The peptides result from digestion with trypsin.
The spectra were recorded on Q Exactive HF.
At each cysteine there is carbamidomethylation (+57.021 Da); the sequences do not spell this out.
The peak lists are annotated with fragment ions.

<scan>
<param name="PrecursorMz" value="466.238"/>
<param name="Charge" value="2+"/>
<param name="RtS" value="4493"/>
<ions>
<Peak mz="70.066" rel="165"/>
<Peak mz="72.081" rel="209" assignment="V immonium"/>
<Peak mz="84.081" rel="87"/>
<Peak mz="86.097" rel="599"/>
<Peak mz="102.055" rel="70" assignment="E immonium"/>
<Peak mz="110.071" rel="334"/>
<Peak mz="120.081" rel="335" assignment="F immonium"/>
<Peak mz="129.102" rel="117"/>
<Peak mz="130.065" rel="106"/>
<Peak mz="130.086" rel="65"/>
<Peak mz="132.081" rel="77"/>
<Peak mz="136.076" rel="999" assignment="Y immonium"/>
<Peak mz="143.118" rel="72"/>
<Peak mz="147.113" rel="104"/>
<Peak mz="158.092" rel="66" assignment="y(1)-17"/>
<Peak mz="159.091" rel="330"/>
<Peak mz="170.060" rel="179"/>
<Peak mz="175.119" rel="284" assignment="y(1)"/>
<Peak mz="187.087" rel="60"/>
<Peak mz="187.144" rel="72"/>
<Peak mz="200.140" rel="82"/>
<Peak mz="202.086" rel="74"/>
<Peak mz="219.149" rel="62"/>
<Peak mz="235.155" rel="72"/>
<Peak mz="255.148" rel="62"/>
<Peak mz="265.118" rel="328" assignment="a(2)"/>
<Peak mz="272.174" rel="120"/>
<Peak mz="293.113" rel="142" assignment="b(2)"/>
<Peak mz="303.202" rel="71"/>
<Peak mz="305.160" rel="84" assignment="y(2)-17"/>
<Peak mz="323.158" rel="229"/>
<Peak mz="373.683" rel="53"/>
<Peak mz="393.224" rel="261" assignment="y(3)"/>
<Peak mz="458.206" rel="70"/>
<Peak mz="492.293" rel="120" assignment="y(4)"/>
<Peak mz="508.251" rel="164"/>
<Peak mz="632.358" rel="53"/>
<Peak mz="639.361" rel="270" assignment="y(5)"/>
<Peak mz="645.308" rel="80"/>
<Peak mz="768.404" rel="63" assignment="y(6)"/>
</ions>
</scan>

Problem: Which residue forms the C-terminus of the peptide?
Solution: It is arginine (R).

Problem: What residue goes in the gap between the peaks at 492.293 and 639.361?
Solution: It works out to 147.068, which fits phenylalanine (F) (residue mass 147.068).

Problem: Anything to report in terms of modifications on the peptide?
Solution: Modifications to report: none.

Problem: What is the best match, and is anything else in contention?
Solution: YEFVAFR
Posterior probability: 99%
Alternatives: -

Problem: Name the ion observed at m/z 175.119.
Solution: Assignment for m/z 175.119: y(1), i.e. the last residue (R), charge 1+.

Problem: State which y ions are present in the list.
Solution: y1, y3, y4, y5 and y6.

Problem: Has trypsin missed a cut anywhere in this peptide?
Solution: It has none.

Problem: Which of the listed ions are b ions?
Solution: b2.